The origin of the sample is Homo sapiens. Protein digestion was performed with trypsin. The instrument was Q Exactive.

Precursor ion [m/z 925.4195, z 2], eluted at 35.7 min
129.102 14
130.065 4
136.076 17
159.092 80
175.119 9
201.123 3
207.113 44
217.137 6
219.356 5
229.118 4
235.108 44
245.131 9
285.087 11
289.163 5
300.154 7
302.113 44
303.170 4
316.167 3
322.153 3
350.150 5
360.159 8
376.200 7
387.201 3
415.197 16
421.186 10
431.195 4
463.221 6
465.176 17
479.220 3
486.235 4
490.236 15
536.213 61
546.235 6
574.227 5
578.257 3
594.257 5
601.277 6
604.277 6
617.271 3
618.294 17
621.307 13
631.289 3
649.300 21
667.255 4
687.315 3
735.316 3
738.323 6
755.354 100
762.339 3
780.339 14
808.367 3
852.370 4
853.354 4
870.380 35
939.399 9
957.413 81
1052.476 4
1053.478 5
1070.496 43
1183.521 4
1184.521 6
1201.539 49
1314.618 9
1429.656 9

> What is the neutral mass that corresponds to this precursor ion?
By the relation M = (m/z − 1.00728) × 2, M is 1848.824 Da.

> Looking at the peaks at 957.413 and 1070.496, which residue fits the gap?
The gap equals 113.083 and corresponds to leucine or isoleucine (L/I), which has a residue mass of 113.084.

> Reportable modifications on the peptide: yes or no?
Yes. Modification entry: deamidation on N9.

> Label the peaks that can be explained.
y1 at 175.119, y2 at 289.163, y4 at 490.236, y5 at 618.294, y6 at 755.354, y7 at 870.380, y8 at 957.413, y9 at 1070.496, y10 at 1201.539, y10(2+) at 601.277, y11 at 1314.618, y12 at 1429.656, y13(2+) at 808.367, b2 at 235.108, b3 at 421.186, b4 at 536.213, b5 at 649.300, b6 at 780.339, y6-NH3 at 738.323, y7-H2O at 852.370, y7-NH3 at 853.354, y8-H2O at 939.399, y9-NH3 at 1053.478, y10-H2O at 1183.521, y10-NH3 at 1184.521, b5-H2O at 631.289, a2 at 207.113, a5 at 621.307, internal IS at 201.123, internal IM-CO at 217.137, internal DI at 229.118, internal IM at 245.131, internal WD at 302.113, internal YW-CO at 322.153, internal YW at 350.150, internal DIM at 360.159, internal WDI at 415.197, internal YWD at 465.176, internal WDIM at 546.235, internal YWDI at 578.257, imm(Y) at 136.076, imm(W) at 159.092

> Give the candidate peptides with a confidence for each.
AYWDIMISN[Deamidated]HQNSNR (prob. 99%)

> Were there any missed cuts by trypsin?
None.

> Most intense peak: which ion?
The peak at m/z 755.354 is assigned to y6, which represents the last 6 residues (HQNSNR), charge 1+.

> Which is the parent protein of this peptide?
Serum amyloid A-4 protein (SAA4, P35542), residues 38 to 52.

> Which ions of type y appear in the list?
y1, y2, y4, y5, y6, y7, y8, y9, y10, y11, y12 and y13.